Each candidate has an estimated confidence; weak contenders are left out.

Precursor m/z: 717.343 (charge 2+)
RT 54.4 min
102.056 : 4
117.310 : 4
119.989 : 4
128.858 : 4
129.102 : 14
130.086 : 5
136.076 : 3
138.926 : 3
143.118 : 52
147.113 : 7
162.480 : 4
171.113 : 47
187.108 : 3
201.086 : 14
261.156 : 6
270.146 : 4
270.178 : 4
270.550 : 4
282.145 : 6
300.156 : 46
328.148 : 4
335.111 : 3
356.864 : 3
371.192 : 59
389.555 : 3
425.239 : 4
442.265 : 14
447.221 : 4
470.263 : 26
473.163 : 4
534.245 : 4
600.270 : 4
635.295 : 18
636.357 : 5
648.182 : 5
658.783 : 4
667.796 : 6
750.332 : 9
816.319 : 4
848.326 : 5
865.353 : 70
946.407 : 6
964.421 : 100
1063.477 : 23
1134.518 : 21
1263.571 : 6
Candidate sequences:
- AVEAVVN[Deamidated]DTSGENK (99%)
Formula: C58H96N16O26 | Theoretical neutral mass: 1432.6682 Da | Protein: HEAT repeat-containing protein 5B (HEATR5B, Q9P2D3) | Species: Homo sapiens | Order not fixed by the main ion series: A1-V2, G11-E12
Marked peaks:
mz,ion
102.056,imm. E
129.102,y1-H2O
130.086,y1-NH3
143.118,a2
147.113,y1
171.113,b2
201.086,int EA
261.156,y2
282.145,b3-H2O
300.156,b3
371.192,b4
442.265,a5
447.221,y4
470.263,b5
534.245,y5
635.295,y6
750.332,y7
848.326,y8-NH3
865.353,y8
946.407,y9-H2O
964.421,y9
1063.477,y10
1134.518,y11
1263.571,y12

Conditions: Sample organism: Homo sapiens. The sample: material: colorectal tissue, microdissected cells (FFPE); clinical group: adenoma. Digestion: trypsin. Acquired with HCD fragmentation.